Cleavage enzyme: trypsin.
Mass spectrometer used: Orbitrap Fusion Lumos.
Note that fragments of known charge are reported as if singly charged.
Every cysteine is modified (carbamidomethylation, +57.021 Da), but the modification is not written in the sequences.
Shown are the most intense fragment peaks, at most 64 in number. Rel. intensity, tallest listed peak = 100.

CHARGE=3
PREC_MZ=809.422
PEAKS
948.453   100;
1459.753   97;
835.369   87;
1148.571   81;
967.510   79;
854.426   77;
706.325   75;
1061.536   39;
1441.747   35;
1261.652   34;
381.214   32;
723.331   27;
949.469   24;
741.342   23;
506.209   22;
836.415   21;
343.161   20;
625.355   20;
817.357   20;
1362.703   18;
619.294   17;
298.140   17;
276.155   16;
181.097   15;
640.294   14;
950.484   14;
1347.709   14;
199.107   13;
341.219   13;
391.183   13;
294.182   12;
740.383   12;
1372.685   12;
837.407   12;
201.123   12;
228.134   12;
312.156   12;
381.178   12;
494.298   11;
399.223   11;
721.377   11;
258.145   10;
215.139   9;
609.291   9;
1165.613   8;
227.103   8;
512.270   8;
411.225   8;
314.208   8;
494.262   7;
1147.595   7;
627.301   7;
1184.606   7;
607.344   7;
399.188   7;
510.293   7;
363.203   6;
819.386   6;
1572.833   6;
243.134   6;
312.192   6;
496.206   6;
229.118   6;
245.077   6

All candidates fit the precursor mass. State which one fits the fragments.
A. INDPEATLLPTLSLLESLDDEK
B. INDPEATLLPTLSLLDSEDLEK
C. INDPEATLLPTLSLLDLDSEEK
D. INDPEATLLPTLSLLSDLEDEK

Selected: A, INDPEATLLPTLSLLESLDDEK. Count of matched b and y ions: 20 for A, 16 for B, 16 for C and 17 for D.

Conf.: 99%
Peak annotations: 948.453 [y8] | 1459.753 [y13] | 835.369 [y7] | 1148.571 [y10] | 967.510 [b9] | 854.426 [b8] | 706.325 [y6] | 1061.536 [y9] | 1441.747 [y13-H2O] | 1261.652 [y11] | 723.331 [b7-H2O] | 741.342 [b7] | 506.209 [y4] | 836.415 [b8-H2O] | 343.161 [b3] | 625.355 [internal-PEATLL] | 817.357 [y7-H2O] | 1362.703 [y12] | 619.294 [y5] | 298.140 [internal-PEA] | 276.155 [y2] | 181.097 [internal-PT-H2O] | 640.294 [b6] | 950.484 [b9-NH3] | 1347.709 [b13-H2O] | 199.107 [internal-PT] | 391.183 [y3] | 294.182 [internal-LPT-H2O] | 837.407 [b8-NH3] | 201.123 [internal-LS] | 228.134 [b2] | 399.223 [internal-PTLS] | 721.377 [y13-H2O++] | 258.145 [y2-H2O] | 215.139 [internal-TL] | 1165.613 [b11] | 227.103 [internal-PE] | 512.270 [internal-PEATL] | 314.208 [internal-LSL] | 1147.595 [b11-H2O] | 399.188 [internal-PEAT] | 1572.833 [y14] | 243.134 [internal-LE] | 312.192 [internal-LPT] | 229.118 [internal-LD] | 245.077 [internal-DE]